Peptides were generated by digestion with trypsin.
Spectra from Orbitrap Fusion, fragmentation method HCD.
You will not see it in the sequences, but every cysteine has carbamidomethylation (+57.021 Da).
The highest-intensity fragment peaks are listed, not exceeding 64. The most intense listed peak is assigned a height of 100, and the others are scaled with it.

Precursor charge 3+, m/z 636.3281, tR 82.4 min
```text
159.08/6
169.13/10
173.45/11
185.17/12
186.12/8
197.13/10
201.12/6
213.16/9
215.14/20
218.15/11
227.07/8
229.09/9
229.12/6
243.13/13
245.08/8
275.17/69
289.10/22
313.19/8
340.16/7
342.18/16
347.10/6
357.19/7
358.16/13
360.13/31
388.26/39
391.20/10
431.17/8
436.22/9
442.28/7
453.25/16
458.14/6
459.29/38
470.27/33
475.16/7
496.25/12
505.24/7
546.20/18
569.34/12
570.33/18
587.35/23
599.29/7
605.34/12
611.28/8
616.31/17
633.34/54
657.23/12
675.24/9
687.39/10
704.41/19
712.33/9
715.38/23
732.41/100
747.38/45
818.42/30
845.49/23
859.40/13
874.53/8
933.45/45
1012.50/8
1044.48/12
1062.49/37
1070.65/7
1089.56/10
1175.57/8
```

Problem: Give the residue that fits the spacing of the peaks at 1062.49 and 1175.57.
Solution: A residue mass of 113.08, that of leucine or isoleucine (L/I), matches the observed gap of 113.08.

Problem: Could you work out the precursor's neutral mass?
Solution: The expression (m/z − 1.00728) × 3 evaluates to 1905.962 Da.

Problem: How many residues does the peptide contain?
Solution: Residues: 17.

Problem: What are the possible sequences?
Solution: KNNLYVIEDACQAIGAK (confidence 99%)

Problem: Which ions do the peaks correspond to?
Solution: {"185.17": "internal VI-CO", "201.12": "y2-NH3", "213.16": "internal VI", "215.14": "internal IE-CO", "218.15": "y2", "227.07": "internal ED-H2O", "229.09": "internal NN", "243.13": "internal IE", "245.08": "internal ED", "275.17": "y3", "289.10": "internal CQ", "313.19": "internal QAI", "340.16": "b3-NH3", "342.18": "internal NNL", "347.10": "internal DAC", "357.19": "b3", "358.16": "internal IED", "360.13": "internal ACQ", "388.26": "y4", "391.20": "internal NLY", "431.17": "internal ACQA", "442.28": "a4", "453.25": "b4-NH3", "459.29": "y5", "470.27": "b4", "475.16": "internal DACQ", "505.24": "internal NNLY", "570.33": "y6-NH3", "587.35": "y6", "605.34": "a5", "616.31": "b5-NH3", "633.34": "b5", "704.41": "a6", "715.38": "b6-NH3", "732.41": "b6", "747.38": "y7", "818.42": "y8", "845.49": "b7", "933.45": "y9", "1044.48": "y10-H2O", "1062.49": "y10", "1089.56": "b9", "1175.57": "y11"}

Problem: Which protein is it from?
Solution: DegT/DnrJ/EryC1/StrS aminotransferase family protein (degT, D5RFH1), residues 156 to 172.

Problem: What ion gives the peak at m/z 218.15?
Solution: m/z 218.15 is labelled y2, which refers to the last 2 residues (AK), charge 1+.

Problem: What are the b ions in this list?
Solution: b3, b4, b5, b6, b7 and b9.